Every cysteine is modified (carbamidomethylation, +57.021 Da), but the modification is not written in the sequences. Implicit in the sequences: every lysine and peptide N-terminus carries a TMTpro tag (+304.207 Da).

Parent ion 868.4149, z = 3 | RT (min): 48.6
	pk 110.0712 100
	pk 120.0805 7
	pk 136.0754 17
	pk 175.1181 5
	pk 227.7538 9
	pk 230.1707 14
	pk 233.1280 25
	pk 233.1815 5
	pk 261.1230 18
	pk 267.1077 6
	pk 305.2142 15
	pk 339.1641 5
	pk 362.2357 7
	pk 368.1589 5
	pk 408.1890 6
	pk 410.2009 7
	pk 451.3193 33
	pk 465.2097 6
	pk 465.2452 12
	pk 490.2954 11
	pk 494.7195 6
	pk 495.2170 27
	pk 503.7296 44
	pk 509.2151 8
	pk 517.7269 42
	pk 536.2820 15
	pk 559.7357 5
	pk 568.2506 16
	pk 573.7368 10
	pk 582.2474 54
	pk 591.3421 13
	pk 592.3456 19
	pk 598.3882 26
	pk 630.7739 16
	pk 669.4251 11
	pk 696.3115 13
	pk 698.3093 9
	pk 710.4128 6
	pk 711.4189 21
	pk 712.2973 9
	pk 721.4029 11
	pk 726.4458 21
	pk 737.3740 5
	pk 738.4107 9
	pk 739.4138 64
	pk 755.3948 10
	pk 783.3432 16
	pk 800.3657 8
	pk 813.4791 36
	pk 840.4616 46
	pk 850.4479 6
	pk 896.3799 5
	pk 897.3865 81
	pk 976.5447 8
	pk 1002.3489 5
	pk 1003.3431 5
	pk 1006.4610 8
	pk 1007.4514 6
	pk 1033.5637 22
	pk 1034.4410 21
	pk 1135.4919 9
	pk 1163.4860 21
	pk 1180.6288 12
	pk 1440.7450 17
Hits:
1. CACSNHEPYFGYSGAFK | 99%
Chemical formula: C104[13C]14H169N25[15N]4O33S2
Monoisotopic mass: 2602.2230 Da
Precursor error: -0.1 ppm
Matched intensity: 63%
Protein match: Serotransferrin (TF, Q29443)
Residues: 200-216
Taxon: Bos taurus
Neutral mass: 2602.223 Da
Order not shown by the fragments: none
Interpreted peaks: 110.0712: imm(H); 897.3865: b5; 582.2474: b7++; 517.7269: b6++; 813.4791: y5; 451.3193: y1; 598.3882: y2; 233.1280: int(PY-CO); 1033.5637: y7; 1163.4860: b7; 726.4458: y4; 1034.4410: b6; 261.1230: int(PY); 136.0754: imm(Y); 1440.7450: y10; 783.3432: b4; 630.7739: b8++; 536.2820: b2; 305.2142: intact tag; 696.3115: b3; 1180.6288: y8; 465.2452: b1; 669.4251: y3; 573.7368: b7-NH3++; 1135.4919: a7; 976.5447: y6; 509.2151: b6-NH3++; 120.0805: imm(F); 267.1077: int(HE); 465.2097: int(PYFG); 408.1890: int(PYF); 368.1589: int(YFG)

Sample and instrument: Source organism: Homo sapiens. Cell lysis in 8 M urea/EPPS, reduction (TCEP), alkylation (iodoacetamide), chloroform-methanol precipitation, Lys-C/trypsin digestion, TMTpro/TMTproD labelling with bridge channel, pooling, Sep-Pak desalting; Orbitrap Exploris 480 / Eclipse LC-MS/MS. The sample: material: cells. Proteolytic enzyme: trypsin. Precursor fragmentation: HCD.